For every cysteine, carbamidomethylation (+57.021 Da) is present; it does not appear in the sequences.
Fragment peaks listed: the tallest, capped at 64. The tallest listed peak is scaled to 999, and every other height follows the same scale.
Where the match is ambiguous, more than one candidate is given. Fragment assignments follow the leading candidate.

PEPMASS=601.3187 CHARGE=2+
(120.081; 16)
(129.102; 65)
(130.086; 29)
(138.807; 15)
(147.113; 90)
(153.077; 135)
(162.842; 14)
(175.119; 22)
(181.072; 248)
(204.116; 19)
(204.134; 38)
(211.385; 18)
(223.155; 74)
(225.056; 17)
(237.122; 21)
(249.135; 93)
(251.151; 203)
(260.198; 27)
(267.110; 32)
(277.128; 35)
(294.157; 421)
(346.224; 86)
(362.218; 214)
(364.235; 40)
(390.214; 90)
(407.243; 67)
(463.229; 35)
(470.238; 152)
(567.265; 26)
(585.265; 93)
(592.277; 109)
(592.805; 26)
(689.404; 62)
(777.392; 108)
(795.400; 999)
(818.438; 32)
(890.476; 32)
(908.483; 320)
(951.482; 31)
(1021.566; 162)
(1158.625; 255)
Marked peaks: y1 +K at 147.113; y2 +G at 204.134; y4 +HE at 470.238; y5 +D at 585.265; y7 +PI at 795.400; y8 +L at 908.483; y9 +L at 1021.566; b1 +(+43.01)-H at 181.072; b2 +L at 294.157; b3 +L at 407.243; y1-H2O at 129.102; y1-NH3 at 130.086; y7-H2O at 777.392; y8-H2O at 890.476; a1 at 153.077; parent-NH3^2 at 592.805; int HE at 267.110; int PIDH at 463.229; int PIDHE at 592.277
Assignment: (+43.01)-HLLPIDHEGK - 85%
Formula: C53H84N16O16
Calculated mass: 1200.6251 Da
Share of listed intensity explained: 69%
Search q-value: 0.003
Neutral mass: 1200.623 Da
Order taken from the database: P4-I5, H7-E8

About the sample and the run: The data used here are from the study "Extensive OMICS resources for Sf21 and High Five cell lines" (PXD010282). Species in the dataset: Spodoptera frugiperda and Trichoplusia ni. Sample conditions: strain: High Five; material: cells; extract: tryptic peptides, high pH reversed-phase prefractionated; method: MaxQuant Andromeda peak list, HCD FTMS. Peptides were produced with trypsin as the protease. Note that fragments of known charge are reported as if singly charged.